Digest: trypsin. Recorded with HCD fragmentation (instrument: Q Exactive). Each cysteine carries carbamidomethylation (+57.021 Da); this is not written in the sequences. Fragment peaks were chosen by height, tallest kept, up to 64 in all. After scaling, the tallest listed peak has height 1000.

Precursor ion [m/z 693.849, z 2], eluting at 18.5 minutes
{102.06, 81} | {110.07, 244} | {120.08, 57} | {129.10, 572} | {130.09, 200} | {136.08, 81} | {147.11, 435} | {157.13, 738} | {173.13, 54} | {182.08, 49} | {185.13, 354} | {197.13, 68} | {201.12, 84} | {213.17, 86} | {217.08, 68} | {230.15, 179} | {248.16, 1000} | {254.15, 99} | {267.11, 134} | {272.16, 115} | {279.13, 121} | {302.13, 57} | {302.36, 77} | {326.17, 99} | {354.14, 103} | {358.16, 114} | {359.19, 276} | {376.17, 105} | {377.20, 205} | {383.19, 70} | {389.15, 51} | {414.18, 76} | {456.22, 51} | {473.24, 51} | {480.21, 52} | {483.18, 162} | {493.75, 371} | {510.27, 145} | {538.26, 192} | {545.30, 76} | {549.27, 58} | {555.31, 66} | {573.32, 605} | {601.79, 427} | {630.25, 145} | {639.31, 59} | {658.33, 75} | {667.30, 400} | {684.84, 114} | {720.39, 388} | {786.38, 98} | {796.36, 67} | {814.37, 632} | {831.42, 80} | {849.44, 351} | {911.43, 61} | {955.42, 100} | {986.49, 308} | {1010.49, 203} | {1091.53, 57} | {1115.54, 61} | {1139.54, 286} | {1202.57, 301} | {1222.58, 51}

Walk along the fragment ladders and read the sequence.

The neutral mass of the precursor (m/z 693.849, 2+) is 1385.683 Da.

Take water plus a proton (19.018) as the start and read the y series from the C-terminus:
y1 147.11: +128.09 = K
y2 248.16: +101.05 = T
y3 377.20: +129.04 = E
y5 573.32: +196.12 = a mass that would fit P + V
y6 720.39: +147.07 = F
y7 849.44: +129.05 = E
y8 986.49: +137.05 = H
y9 1115.54: +129.05 = E
y10 1202.57: +87.03 = S
Remaining mass between the last y ion and MH+: 184.12 = a mass that would fit A + L/I

Stepping through the b ions from the N-terminus, beginning from a proton (1.007):
b2 185.13: +184.12 = a mass that would fit A + L/I
b3 272.16: +87.03 = S
b5 538.26: +266.10 = a mass that would fit E + H
b6 667.30: +129.04 = E
b7 814.37: +147.07 = F
b8 911.43: +97.06 = P
b9 1010.49: +99.06 = V
b10 1139.54: +129.05 = E
Difference between MH+ less water and the last b ion: 229.14 = a mass that would fit K + T

The steps fix [184.12 Da]SEHEFPVETK, where a mass stands for residues that they leave open.

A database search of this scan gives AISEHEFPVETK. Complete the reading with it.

AI accounts for the 184.12 gap (calc. 184.121).
Peptide mass: 1385.683 Da (calculated).

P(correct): 99%
Annotation: 248.16: y(2), 157.13: a(2), 814.37: b(7), 573.32: y(5), 129.10: y(1)-H2O, 147.11: y(1), 601.79: y(10)^2+, 667.30: b(6), 720.39: y(6), 493.75: y(8)^2+, 185.13: b(2), 849.44: y(7), 986.49: y(8), 1202.57: y(10), 1139.54: b(10), 359.19: y(3)-H2O, 110.07: Imm-H, 377.20: y(3), 1010.49: b(9), 130.09: y(1)-NH3, 538.26: b(5), 230.15: y(2)-H2O, 483.18: internal SEHE, 510.27: a(5), 267.11: internal EH, 272.16: b(3), 684.84: precursor-H2O^2+, 354.14: internal SEH, 254.15: b(3)-H2O, 326.17: internal PVE, 786.38: a(7), 201.12: internal IS, 102.06: Imm-E, 831.42: y(7)-H2O, 414.18: internal HEF, 658.33: y(11)^2+, 383.19: b(4)-H2O, 217.08: internal SE, 197.13: internal PV, 796.36: b(7)-H2O, 555.31: y(5)-H2O, 1115.54: y(9), 911.43: b(8), 639.31: a(6), 549.27: y(9)-H2O^2+, 120.08: Imm-F, 173.13: internal IS-CO, 456.22: b(8)^2+, 473.24: internal EFPV, 1222.58: b(11)-H2O